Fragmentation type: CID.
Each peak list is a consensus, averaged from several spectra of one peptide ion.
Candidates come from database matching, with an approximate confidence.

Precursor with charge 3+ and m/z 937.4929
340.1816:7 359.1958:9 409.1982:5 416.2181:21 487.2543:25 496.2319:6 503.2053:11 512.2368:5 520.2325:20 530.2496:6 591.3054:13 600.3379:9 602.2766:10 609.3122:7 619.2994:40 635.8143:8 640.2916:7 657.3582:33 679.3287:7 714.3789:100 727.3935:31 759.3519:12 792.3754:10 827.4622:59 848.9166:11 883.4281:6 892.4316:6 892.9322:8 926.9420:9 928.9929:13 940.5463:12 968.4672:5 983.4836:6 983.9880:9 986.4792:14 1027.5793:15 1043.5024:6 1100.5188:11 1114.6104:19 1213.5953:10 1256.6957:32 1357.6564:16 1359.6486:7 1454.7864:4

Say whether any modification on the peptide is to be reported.
No modifications to list.

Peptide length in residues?
Its length is 33 residues.

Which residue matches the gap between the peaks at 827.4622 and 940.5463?
The spacing of 113.0841 matches leucine or isoleucine (L/I), whose residue mass is 113.0841.

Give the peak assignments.
359.1958: y3 +SPR, 416.2181: y4 +G, 487.2543: y5 +A, 600.3379: y6 +L, 657.3582: y7 +G, 714.3789: y8 +G, 827.4622: y9 +L, 940.5463: y10 +L, 1027.5793: y11 +S, 1114.6104: y12 +S, 727.3935: y15^2+ +PEL, 530.2496: b7, 759.3519: b10 +GAT, 986.4792: b13 +GGL, 1043.5024: b14 +G, 1100.5188: b15 +G, 1213.5953: b16 +L, 1357.6564: b18 +GS, 512.2368: b7-H2O, 640.2916: b9-H2O, 968.4672: b13-H2O, 340.1816: internal-PEL

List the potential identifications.
* TGGVGGTGATGGLGGLGSPELSSLLGGLAGSPR - confident, 99%

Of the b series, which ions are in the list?
b7, b10, b13, b14, b15, b16 and b18.

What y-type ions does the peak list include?
y3, y4, y5, y6, y7, y8, y9, y10, y11, y12 and y15.